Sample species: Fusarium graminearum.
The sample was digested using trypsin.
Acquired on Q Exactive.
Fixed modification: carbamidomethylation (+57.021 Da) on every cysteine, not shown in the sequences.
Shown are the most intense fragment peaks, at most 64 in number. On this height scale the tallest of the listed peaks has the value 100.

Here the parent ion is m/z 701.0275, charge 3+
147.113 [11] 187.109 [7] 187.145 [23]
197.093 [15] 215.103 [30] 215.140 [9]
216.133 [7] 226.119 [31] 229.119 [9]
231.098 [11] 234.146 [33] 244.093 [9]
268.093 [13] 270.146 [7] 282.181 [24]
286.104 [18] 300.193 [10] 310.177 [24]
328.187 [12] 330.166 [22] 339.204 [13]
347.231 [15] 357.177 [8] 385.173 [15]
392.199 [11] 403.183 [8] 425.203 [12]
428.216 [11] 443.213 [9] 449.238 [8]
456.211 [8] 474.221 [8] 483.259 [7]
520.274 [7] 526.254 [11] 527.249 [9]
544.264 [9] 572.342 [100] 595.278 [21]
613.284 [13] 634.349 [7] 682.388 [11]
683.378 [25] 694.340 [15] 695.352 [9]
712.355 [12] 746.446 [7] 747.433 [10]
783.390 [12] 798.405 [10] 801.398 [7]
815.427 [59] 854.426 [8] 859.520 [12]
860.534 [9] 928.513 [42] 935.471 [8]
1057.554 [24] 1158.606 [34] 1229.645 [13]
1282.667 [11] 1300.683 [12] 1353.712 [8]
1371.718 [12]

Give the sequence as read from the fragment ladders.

Charge 3+ and m/z 701.0275 put the neutral mass of the precursor at 2100.061 Da.

y series, read from the C-terminus, beginning at water plus a proton (19.018):
y1 147.113: +128.095 = K
y2 234.146: +87.033 = S
y3 347.231: +113.085 = L/I
y5 572.342: +225.111 = a mass that would fit P + Q
y7 815.427: +243.085 = a mass that would fit D + Q, or E + N, or G + W
y8 928.513: +113.086 = L/I
y9 1057.554: +129.041 = E
y10 1158.606: +101.052 = T
y11 1229.645: +71.039 = A
y12 1300.683: +71.038 = A
y13 1371.718: +71.035 = A
End of the y ladder to MH+: 729.35 = an unresolved gap

Take a proton (1.007) as the start and read the b series from the N-terminus:
b2 215.103: +214.096 = a mass that would fit D + V
b3 328.187: +113.084 = L/I
b4 443.213: +115.026 = D
b5 544.264: +101.051 = T
b ion 801.398: +257.134 = a mass that would fit A + W, or E + K, or R + T

Joining the ladders at b 544.264 and y 1371.718: 186.09 = a mass that would fit W, or S + V

Putting the steps together: {214.096}LDT{186.09}AAATEL{243.085}{225.111}LSK. This is not a full sequence. Any L could be I.

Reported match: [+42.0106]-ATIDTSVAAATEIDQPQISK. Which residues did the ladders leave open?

214.096: [+42.0106]-AT, 214.095 by calculation
186.09: SV, 186.100 by calculation
243.085: DQ, 243.086 by calculation
225.111: PQ, 225.111 by calculation
The whole peptide comes to 2100.059 Da, against 2100.061 measured.

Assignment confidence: 0.99
Labelled peaks: y1 (147.113) | a2 (187.109) | internal TI-28 (187.145) | b2-18 (197.093) | b2 (215.103) | internal TI (215.140) | y2-18 (216.133) | internal QP (226.119) | internal ID (229.119) | internal TE (231.098) | y2 (234.146) | internal DQ (244.093) | a3 (300.193) | b3-18 (310.177) | b3 (328.187) | internal TID (330.166) | internal PQI (339.204) | y3 (347.231) | internal IDQ (357.177) | internal DTSV (403.183) | b4-18 (425.203) | b4 (443.213) | y9-18^2 (520.274) | b5-18 (526.254) | b5 (544.264) | y5 (572.342) | b6-18 (613.284) | y6-18 (682.388) | y6-17 (683.378) | prec-17^3 (695.352) | b7-18 (712.355) | b8-18 (783.390) | y7-17 (798.405) | b8 (801.398) | y7 (815.427) | b9-18 (854.426) | y8 (928.513) | y18-17^2 (935.471) | y9 (1057.554) | y10 (1158.606) | y11 (1229.645) | y12-18 (1282.667) | y12 (1300.683) | y13-18 (1353.712) | y13 (1371.718)